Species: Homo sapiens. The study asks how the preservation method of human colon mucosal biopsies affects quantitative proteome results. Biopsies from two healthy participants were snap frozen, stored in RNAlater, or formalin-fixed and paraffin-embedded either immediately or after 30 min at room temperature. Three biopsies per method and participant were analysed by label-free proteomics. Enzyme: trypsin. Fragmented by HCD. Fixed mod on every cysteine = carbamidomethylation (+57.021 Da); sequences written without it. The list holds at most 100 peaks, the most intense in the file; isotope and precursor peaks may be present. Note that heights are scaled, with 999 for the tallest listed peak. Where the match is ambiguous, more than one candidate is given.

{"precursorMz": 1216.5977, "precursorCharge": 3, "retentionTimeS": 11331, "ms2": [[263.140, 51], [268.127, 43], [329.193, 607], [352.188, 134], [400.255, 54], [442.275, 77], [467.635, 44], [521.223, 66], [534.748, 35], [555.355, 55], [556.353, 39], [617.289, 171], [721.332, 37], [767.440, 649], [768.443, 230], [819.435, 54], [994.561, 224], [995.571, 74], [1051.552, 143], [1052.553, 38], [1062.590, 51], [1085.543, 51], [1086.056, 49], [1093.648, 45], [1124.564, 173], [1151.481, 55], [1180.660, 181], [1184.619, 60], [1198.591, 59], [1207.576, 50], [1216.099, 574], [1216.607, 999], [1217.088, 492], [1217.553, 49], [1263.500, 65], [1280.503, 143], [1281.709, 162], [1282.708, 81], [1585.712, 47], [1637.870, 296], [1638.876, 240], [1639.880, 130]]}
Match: VEYELSEEGDEPQYLDLPSTATSVNIPDLLPGR isolated at M+1 (85%)
Mods: none | Molecular formula: C160H248N38O59 | Calculated monoisotopic mass: 3645.7574 Da | Bonds covered: 13 of 32 | Organism: Homo sapiens | Precursor neutral mass: 3646.771 Da (M+1 peak)
Ion assignments: y7+ (767.440), y3+ (329.193), y16+ (1637.870), y16+ iso1 (1638.876), y7+ iso1 (768.443), y9+ (994.561), y11+ (1180.660), internal-PQYLD (617.289), y12+ (1281.709), b11+ (1280.503), y16+ iso2 (1639.880), y12+ iso1 (1282.708), y4+ (442.275), y9+ iso1 (995.571), b4+ (521.223), y5+ (555.355), b10+ (1151.481), y16++ (819.435), y20-H2O++ (1062.590), y10+ (1093.648), y5+ iso1 (556.353), b6+ (721.332)